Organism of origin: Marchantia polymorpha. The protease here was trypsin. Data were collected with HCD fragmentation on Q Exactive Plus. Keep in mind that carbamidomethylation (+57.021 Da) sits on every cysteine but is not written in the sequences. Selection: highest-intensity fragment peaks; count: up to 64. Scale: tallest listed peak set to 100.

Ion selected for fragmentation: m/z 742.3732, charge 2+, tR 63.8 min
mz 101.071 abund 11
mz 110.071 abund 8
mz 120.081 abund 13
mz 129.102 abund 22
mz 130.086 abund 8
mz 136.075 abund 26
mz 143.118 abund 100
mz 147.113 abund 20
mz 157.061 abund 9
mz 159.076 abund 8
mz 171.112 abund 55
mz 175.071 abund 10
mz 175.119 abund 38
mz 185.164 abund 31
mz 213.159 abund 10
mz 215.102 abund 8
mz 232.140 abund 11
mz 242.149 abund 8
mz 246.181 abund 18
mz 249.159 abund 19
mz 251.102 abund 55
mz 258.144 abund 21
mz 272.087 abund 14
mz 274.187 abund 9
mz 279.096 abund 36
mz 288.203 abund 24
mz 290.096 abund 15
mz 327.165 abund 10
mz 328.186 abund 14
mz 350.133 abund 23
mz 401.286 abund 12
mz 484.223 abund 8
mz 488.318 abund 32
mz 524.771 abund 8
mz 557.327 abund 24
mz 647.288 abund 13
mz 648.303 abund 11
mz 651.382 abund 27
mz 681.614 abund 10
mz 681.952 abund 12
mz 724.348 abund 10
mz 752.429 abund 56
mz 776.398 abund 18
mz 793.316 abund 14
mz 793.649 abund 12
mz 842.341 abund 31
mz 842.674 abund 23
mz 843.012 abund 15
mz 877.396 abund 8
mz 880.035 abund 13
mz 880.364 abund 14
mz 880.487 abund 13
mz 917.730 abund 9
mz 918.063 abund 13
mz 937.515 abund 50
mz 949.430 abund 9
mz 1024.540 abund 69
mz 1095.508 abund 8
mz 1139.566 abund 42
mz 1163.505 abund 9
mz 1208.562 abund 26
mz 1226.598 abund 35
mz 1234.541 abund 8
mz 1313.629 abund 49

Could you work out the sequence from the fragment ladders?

Converting the precursor at m/z 742.3732 (2+) to neutral mass gives 1482.732 Da.

Start at 19.018 (water plus a proton) and follow the y series from the C-terminus:
y1 175.119: +156.101 = R
y2 288.203: +113.084 = L/I
y3 401.286: +113.083 = L/I
y4 488.318: +87.032 = S
y5 651.382: +163.064 = Y
y6 752.429: +101.047 = T
y7 880.487: +128.058 = Q
y8 937.515: +57.028 = G
y9 1024.540: +87.025 = S
y10 1139.566: +115.026 = D
y11 1226.598: +87.032 = S
y12 1313.629: +87.031 = S
What remains between the final y ion and the whole peptide (MH+)? 170.11 = a gap (could be A + V, or G + L/I, in either order)

b ladder, read from the N-terminal end, beginning with a proton (1.007):
b2 171.112: +170.105 = a gap (could be A + V, or G + L/I, in either order)
b3 258.144: +87.032 = S

The steps fix [170.105 Da]SSDSGQTYSLLR, where a mass stands for residues that they leave open. L = Leu or Ile.

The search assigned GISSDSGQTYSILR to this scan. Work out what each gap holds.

- GI: calculated 170.106, observed 170.105
Whole peptide: calculated 1482.731 Da, measured 1482.732.

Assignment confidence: high, 99%
Ion assignments: 101.071 (imm Q) | 136.075 (imm Y) | 143.118 (a2) | 157.061 (internal-SS-18) | 171.112 (b2) | 175.071 (internal-SS) | 175.119 (y1) | 251.102 (internal-YS) | 258.144 (b3) | 272.087 (internal-SSD-18) | 288.203 (y2) | 290.096 (internal-SSD) | 327.165 (b4-18) | 401.286 (y3) | 488.318 (y4) | 651.382 (y5) | 752.429 (y6) | 880.487 (y7) | 937.515 (y8) | 1024.540 (y9) | 1139.566 (y10) | 1226.598 (y11) | 1313.629 (y12)